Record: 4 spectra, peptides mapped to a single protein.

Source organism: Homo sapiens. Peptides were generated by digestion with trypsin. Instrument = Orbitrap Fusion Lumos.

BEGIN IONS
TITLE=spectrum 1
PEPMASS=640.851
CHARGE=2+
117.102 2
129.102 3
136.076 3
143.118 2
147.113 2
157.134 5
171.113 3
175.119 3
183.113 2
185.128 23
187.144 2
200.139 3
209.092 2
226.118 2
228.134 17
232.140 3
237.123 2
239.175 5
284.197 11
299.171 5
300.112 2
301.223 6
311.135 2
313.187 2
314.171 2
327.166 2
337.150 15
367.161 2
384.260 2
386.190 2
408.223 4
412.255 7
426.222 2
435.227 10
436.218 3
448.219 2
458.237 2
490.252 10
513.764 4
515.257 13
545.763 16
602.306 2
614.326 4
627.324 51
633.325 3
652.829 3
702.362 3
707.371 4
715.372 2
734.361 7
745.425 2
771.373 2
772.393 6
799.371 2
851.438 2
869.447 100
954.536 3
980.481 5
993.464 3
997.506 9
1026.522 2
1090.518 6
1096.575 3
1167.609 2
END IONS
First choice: IAVQPGTVGPQ[+0.9840]GR
Match probability: 98%
Peaks accounted for:
143.12 int AV-CO
157.13 a2
171.11 int AV
175.12 y1
185.13 b2
200.14 int VQ-CO
226.12 int QP
228.13 int VQ
232.14 y2
284.20 b3
299.17 int AVQ
384.26 a4
412.26 b4
426.22 y9-H2O^2
435.23 y9^2
458.24 y4
490.25 y10-H2O^2
515.26 y5
614.33 y6
715.37 y7
772.39 y8
851.44 y9-H2O
869.45 y9
980.48 y10-NH3
997.51 y10
1096.58 y11
1167.61 y12

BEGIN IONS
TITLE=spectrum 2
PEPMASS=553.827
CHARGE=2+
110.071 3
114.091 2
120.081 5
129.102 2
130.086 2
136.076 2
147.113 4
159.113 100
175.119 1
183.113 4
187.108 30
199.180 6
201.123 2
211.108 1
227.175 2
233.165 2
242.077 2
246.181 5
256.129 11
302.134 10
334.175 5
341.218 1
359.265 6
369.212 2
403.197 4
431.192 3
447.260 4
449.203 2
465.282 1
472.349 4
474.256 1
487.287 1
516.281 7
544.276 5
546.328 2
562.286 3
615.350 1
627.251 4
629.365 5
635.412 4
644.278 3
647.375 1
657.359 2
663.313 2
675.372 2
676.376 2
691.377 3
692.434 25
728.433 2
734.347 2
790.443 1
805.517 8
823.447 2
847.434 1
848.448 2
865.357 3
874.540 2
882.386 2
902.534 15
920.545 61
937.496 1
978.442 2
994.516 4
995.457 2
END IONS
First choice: SVS[+27.9949]IGYLLVK
Match probability: 90%
Peaks accounted for:
129.10 y1-H2O
130.09 y1-NH3
136.08 immonium Y
147.11 y1
159.11 a2
187.11 b2
199.18 int LL-CO
227.18 int LL
246.18 y2
302.13 b3
334.18 int IGY
359.27 y3
447.26 int IGYL
449.20 int S[+27.9949]IGY
472.35 y4
635.41 y5
692.43 y6
805.52 y7
902.53 y8-H2O
920.55 y8

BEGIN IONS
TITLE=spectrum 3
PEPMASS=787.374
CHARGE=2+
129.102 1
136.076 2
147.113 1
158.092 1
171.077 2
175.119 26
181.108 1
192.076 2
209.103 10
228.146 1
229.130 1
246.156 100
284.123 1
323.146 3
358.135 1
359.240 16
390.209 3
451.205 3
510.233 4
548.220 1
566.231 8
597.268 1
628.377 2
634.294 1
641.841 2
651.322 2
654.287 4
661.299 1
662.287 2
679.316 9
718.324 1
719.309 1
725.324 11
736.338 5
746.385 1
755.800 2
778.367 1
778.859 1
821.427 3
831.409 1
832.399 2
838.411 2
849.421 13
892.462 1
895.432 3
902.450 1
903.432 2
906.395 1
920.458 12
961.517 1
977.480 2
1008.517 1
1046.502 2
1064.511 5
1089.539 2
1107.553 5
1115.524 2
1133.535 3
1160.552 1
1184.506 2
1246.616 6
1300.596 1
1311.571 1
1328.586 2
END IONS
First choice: AHNQDLGLAGSC[+47.9847]LAR
Match probability: 90%
Peaks accounted for:
158.09 y1-NH3
175.12 y1
181.11 a2
209.10 b2
228.15 y2-H2O
229.13 y2-NH3
246.16 y2
323.15 b3
358.14 int NQD
359.24 y3
451.21 b4
510.23 y4
548.22 b5-H2O
566.23 b5
597.27 y5
651.32 a6
654.29 y6
661.30 b6-H2O
662.29 b6-NH3
679.32 b6
718.32 b7-H2O
719.31 b7-NH3
725.32 y7
736.34 b7
778.37 precursor-H2O^2
778.86 precursor-NH3^2
821.43 a8
831.41 b8-H2O
832.40 b8-NH3
838.41 y8
849.42 b8
892.46 a9
895.43 y9
902.45 b9-H2O
903.43 b9-NH3
920.46 b9
977.48 b10
1008.52 y10
1046.50 b11-H2O
1064.51 b11
1300.60 a13
1311.57 b13-NH3
1328.59 b13

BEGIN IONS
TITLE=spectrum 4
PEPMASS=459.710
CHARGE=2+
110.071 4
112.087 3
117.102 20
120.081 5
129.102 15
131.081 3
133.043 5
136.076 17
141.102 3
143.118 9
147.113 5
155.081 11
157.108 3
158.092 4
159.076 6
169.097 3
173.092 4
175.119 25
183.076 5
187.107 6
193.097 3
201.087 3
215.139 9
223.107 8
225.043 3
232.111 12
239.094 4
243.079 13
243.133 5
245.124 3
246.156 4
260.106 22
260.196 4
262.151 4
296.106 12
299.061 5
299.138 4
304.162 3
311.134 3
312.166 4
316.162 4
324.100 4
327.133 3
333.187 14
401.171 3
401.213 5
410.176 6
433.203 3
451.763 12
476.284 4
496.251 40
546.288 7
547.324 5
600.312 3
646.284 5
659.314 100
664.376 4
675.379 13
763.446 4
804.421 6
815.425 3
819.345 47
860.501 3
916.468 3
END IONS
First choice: VC[+57.0215]YYASR
Match probability: 99%
Peaks accounted for:
112.09 immonium R-NH3
131.08 int AS-CO
133.04 immonium C(cam)
136.08 immonium Y
157.11 y1-H2O
158.09 y1-NH3
159.08 int AS
175.12 y1
232.11 a2
245.12 y2-NH3
260.11 b2
262.15 y2
296.11 int C[+57.0215]Y-CO
299.14 int YY-CO
316.16 y3-NH3
324.10 int C[+57.0215]Y
327.13 int YY
333.19 y3
401.17 y6-H2O^2
410.18 y6^2
496.25 y4
659.31 y5
819.35 y6

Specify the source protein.
Collagen alpha-2(IV) chain (COL4A2, P08572).